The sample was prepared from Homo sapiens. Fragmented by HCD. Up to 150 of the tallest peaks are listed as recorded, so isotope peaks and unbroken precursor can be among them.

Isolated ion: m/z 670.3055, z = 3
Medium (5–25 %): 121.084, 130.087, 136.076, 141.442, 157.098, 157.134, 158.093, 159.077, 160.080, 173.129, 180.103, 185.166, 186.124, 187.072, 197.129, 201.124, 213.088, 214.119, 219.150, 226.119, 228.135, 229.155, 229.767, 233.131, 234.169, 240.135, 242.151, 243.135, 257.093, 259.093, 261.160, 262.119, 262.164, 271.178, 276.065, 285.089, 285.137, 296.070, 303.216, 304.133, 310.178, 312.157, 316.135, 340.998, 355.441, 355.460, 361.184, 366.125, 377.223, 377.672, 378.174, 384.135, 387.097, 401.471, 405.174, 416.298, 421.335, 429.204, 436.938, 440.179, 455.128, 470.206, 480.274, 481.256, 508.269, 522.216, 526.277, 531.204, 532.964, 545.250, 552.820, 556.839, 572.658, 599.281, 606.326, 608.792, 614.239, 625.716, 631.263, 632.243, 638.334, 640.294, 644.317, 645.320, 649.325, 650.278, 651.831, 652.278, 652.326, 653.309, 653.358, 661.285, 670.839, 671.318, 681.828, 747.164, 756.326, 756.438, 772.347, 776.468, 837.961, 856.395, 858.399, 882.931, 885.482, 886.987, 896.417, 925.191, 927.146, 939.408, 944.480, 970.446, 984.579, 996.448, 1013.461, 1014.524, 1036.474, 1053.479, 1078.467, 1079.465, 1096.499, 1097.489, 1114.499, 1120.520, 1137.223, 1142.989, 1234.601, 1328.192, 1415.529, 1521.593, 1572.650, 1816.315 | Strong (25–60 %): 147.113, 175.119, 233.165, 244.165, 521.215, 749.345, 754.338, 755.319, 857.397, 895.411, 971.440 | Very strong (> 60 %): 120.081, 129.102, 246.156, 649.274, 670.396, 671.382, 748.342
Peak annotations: imm(F) = 120.081; imm(F) isotope = 121.084; y1-NH3 = 158.093; GT internal = 159.077; y1 = 175.119; DA internal = 187.072; DP internal = 213.088; VQ internal = 228.135; LF-CO internal = 233.165; b2 = 242.151; y2 = 246.156; LF internal = 261.160; C[+57.0215]D internal = 276.065; FH internal = 285.137; y5-H2O++ = 316.135; y3 = 361.184; b6-H2O++ = 377.672; b6-H2O++ isotope = 378.174; HMD internal = 384.135; b8-NH3++ = 470.206; b4-H2O = 508.269; y4 = 521.215; y4 isotope = 522.216; b4 = 526.277; FHMD internal = 531.204; y5-H2O = 631.263; y5-NH3 = 632.243; b5-NH3 = 640.294; y5 = 649.274; y5 isotope = 650.278; y6 = 748.342; y6 isotope = 749.345; b6-H2O = 754.338; b6-NH3 = 755.319; b6-NH3 isotope = 756.326; b6 = 772.347; y7 = 895.411; y7 isotope = 896.417; b8-NH3 = 939.408; b9 = 1013.461; y9 = 1053.479; b10-H2O = 1096.499; b10 = 1114.499
Best hit: QLFHMDPSGTFVQC[+57.0215]DAR
Posterior probability: 99%
Chemical formula: C86H129N25O27S2
Monoisotopic mass: 2007.8931 Da
Cleavages seen: 12 of 16
Protein: Proteasome subunit alpha type-5 (PSMA5, P28066)
Position in protein: 152-168
Organism: Homo sapiens
Precursor neutral mass: 2007.895 Da